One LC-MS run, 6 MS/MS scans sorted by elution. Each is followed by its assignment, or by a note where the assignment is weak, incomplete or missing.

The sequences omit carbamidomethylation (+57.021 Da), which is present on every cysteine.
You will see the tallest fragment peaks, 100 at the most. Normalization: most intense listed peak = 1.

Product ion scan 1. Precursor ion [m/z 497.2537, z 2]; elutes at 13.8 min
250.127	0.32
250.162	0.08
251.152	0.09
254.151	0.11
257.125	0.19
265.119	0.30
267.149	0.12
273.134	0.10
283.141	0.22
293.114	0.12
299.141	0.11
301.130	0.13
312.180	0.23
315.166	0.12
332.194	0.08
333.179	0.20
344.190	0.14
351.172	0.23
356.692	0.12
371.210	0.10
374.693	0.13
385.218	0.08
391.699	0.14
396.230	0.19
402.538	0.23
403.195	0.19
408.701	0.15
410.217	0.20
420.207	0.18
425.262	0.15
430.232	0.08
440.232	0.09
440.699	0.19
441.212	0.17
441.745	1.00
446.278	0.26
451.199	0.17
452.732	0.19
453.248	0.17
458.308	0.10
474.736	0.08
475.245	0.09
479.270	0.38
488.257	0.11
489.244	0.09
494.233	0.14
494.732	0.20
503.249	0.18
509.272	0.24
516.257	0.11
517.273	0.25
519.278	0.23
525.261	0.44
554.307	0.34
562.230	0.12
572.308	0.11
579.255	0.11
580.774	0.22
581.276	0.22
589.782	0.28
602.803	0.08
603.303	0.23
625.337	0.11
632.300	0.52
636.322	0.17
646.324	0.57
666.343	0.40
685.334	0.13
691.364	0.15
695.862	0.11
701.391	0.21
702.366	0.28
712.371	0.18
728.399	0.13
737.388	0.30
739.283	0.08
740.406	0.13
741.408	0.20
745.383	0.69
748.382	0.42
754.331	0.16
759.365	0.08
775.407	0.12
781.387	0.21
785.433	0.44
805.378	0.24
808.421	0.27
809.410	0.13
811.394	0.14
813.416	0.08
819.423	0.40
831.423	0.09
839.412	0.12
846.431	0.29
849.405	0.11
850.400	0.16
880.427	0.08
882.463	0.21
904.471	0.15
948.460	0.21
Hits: {"ANAAFSVEGK": 0.80}
Peak assignments:
257.125	b3
315.166	y3-18
333.179	y3
452.732	y9-18^2
519.278	y5
666.343	y6
737.388	y7
808.421	y8
Probably co-isolated: FTIDANGQK, 2+, precursor 497.25. Ions: y3 332.194, y5 517.273, y6 632.300, y7 745.383, y8 846.431

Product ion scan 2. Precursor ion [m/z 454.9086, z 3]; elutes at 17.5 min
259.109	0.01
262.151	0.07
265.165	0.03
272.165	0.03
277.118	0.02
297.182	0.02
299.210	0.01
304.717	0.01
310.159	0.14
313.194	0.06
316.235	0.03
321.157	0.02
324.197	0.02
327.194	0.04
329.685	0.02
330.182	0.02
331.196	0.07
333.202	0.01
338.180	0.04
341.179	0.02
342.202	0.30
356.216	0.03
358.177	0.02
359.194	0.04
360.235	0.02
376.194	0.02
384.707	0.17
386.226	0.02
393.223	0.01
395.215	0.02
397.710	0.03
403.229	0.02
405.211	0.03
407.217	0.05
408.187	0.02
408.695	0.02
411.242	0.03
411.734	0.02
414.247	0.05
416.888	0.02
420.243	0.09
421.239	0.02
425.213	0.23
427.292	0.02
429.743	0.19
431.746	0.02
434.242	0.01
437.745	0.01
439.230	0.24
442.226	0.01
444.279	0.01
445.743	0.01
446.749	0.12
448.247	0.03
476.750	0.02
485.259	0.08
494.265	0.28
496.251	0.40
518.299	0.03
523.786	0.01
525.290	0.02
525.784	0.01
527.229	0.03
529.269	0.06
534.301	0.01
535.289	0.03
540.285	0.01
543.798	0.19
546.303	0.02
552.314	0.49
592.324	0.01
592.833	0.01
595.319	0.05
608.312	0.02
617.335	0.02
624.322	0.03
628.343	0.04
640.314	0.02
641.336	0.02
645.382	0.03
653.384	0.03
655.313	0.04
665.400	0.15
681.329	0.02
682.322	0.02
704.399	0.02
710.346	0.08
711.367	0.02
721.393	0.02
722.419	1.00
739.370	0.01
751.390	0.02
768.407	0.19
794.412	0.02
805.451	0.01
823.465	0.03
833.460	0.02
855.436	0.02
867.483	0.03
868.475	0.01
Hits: {"K[Biotin]LGKDVAYSR": 0.50, "KLGK[Biotin]DVAYSR": 0.40}
The site of the modification is ambiguous.
Peak assignments (top candidate):
262.151	y2
299.210	internal-LGK
327.194	b4^2
376.194	b5-17^2
384.707	b5^2
408.187	y3-17
425.213	y3
434.242	b6^2
439.230	y8-18^2
496.251	y4
525.290	b3
595.319	y5
653.384	b4
710.346	y6
768.407	b5
867.483	b6

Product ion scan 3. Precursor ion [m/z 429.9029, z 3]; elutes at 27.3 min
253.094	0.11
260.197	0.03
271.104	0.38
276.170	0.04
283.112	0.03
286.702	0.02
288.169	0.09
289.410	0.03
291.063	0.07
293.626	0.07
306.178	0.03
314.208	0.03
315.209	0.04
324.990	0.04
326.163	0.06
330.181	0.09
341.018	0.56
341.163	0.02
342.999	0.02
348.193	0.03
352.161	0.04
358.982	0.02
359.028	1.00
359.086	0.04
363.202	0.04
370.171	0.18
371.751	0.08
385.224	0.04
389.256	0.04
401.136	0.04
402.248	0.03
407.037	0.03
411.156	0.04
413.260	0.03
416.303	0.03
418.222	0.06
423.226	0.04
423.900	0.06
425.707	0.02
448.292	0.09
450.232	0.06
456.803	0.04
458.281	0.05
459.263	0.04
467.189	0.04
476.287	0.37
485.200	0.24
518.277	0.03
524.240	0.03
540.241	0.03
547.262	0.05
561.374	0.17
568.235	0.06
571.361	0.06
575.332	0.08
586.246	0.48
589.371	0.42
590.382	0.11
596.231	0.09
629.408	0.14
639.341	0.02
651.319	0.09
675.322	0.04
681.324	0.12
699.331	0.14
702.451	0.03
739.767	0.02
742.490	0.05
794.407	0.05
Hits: {"KFSLILTDVDH": 0.99}
Mass error: -0.1 ppm | Organism: Myxococcus xanthus | Order not shown by the fragments: K1-F2, D10-H11
Peak assignments:
253.094	y2-18
271.104	y2
276.170	b2
293.626	y5^2
314.208	internal-SLI
330.181	internal-FSL-18
341.163	y6-18^2
348.193	internal-FSL
352.161	y3-18
363.202	b3
370.171	y3
423.900	p-18^3
448.292	a4
459.263	b4-17
467.189	y4-18
476.287	b4
485.200	y4
561.374	a5
568.235	y5-18
571.361	b5-18
586.246	y5
589.371	b5
681.324	y6-18
699.331	y6
702.451	b6
794.407	y7-18

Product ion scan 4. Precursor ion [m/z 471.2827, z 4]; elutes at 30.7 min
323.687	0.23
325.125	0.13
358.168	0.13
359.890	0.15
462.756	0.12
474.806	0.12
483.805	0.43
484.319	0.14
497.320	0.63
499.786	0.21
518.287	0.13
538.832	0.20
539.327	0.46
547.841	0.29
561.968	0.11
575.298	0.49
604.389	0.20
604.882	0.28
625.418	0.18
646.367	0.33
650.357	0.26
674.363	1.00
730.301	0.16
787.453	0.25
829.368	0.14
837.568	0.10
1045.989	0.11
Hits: {"FRVDGVLQEVIKPPKR selected as M+1": 0.90}
Order not shown by the fragments: F1-G5, V10-I11, P13-R16
Peak assignments:
474.806	y8-18^2
483.805	y8^2
497.320	y4
538.832	y9-18^2
539.327	y9-17^2
547.841	y9^2
575.298	b5
604.389	y10^2
625.418	y5
646.367	a6
674.363	b6
787.453	b7
837.568	y7

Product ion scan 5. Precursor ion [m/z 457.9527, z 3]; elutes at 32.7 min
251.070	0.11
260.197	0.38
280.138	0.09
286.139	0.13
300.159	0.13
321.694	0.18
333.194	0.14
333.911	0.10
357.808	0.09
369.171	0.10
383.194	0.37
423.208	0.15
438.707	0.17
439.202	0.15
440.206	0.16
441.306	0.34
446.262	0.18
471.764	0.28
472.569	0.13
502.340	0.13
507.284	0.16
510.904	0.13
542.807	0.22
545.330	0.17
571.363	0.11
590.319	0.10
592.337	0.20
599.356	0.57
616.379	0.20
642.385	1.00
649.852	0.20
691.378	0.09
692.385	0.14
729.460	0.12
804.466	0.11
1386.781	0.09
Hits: {"KLFLNLPVADLK selected as M+1": 0.99}
Order not shown by the fragments: K1-L4, A9-D10, L11-K12
Peak assignments:
260.197	y2
286.139	internal-VAD
321.694	y6^2
383.194	internal-PVAD
446.262	y4
502.340	b4
545.330	y5
599.356	b5-17
616.379	b5
642.385	y6
729.460	b6

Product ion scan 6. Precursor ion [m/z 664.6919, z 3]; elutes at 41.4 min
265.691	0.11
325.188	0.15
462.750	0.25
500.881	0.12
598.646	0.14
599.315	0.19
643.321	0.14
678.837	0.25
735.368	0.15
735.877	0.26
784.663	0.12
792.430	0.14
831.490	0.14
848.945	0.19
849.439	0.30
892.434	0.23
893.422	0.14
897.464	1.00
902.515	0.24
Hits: {"VVPNLLVSMDPGDLFVVR with a sodium ion in place of a proton (+21.982 Da) (unlocalised)": 0.40}
Peak assignments:
325.188	internal-PNL
462.750	y8^2
598.646	y16^3
678.837	y12^2
735.368	y13^2
848.945	y15^2
849.439	y15^2+i
897.464	y16^2

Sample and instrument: Species: Myxococcus xanthus. The study asks how the diguanylate cyclase DmxA is recruited to the cell division site in Myxococcus xanthus and how its cytokinesis-timed c-di-GMP burst yields phenotypically similar daughter cells. Proximity labelling with miniTurbo-tagged baits (DmxA, FtsK) versus an sfGFP-miniTurbo control was used in cephalexin-treated cells to find divisome partners. Experimental condition: material: cells; treatment: biotin 100 µM and cephalexin 35 µg/ml; time: 4 h; medium: 1% CTT liquid medium; extract: streptavidin enrichment of biotinylated proteins, on-bead tryptic digest. Digestion: trypsin. Instrument used: Orbitrap Exploris 480. Fragmentation used: HCD.